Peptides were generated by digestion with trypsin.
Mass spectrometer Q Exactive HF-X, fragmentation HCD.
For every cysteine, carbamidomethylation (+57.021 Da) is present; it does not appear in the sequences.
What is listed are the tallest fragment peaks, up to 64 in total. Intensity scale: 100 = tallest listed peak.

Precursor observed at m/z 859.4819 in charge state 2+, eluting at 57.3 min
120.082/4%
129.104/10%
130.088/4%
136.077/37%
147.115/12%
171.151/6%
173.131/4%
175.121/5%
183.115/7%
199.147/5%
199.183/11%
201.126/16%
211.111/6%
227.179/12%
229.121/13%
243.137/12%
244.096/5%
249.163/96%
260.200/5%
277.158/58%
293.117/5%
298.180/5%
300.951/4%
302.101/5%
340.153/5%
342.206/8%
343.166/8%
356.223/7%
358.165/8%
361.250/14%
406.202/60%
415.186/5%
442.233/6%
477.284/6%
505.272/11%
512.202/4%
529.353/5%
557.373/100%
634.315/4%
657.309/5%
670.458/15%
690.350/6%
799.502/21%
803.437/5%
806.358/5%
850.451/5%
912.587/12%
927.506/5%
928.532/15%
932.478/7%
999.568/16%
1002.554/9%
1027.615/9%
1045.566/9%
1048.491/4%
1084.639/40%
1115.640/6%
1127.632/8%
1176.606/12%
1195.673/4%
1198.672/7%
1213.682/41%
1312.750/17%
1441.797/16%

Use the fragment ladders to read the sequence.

The precursor at m/z 859.4819, charge 2+, has a neutral mass of 1716.949 Da.

y ladder, starting at 19.018 for water plus a proton, read from the C-terminus:
y1 147.115: +128.097 = K
y2 260.200: +113.085 = L/I
y3 361.250: +101.050 = T
y5 557.373: +196.123 = tentatively P + V, order unknown
y6 670.458: +113.085 = L/I
y7 799.502: +129.044 = E
y8 912.587: +113.085 = L/I
y9 1027.615: +115.028 = D
y10 1084.639: +57.024 = G
y11 1213.682: +129.043 = E
y12 1312.750: +99.068 = V
y13 1441.797: +129.047 = E
Final y -> MH+: 276.16 = tentatively L/I + Y, order unknown

We read the b series from the N-terminus, starting from a proton (1.007):
b2 277.158: +276.151 = tentatively L/I + Y, order unknown
b3 406.202: +129.044 = E
b4 505.272: +99.070 = V
b5 634.315: +129.043 = E
b? 1048.491: +414.176 = a gap that this step does not resolve

What the steps support is (276.151 Da)EVEGDLEL(196.123 Da)TLK; they leave the rest open. L is written for L/I.

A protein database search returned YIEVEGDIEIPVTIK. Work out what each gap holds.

276.151 = YI (calculated 276.147)
196.123 = PV (calculated 196.121)
Calculated mass 1716.919 Da; observed 1716.949 Da.

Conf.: 99%
Fragment annotation:
129.104 → y1-H2O
130.088 → y1-NH3
136.077 → immonium Y
147.115 → y1
173.131 → internal VT-CO
183.115 → internal VT-H2O
201.126 → internal VT
211.111 → internal EV-H2O
229.121 → internal EV
243.137 → internal IE
249.163 → a2
260.200 → y2
277.158 → b2
298.180 → internal PVT
302.101 → internal EGD
340.153 → internal EVE-H2O
342.206 → internal IEV
356.223 → internal IEI
358.165 → internal EVE
361.250 → y3
406.202 → b3
415.186 → internal EVEG
505.272 → b4
557.373 → y5
634.315 → b5
670.458 → y6
799.502 → y7
912.587 → y8
1027.615 → y9
1048.491 → b9
1084.639 → y10
1195.673 → y11-H2O
1213.682 → y11
1312.750 → y12
1441.797 → y13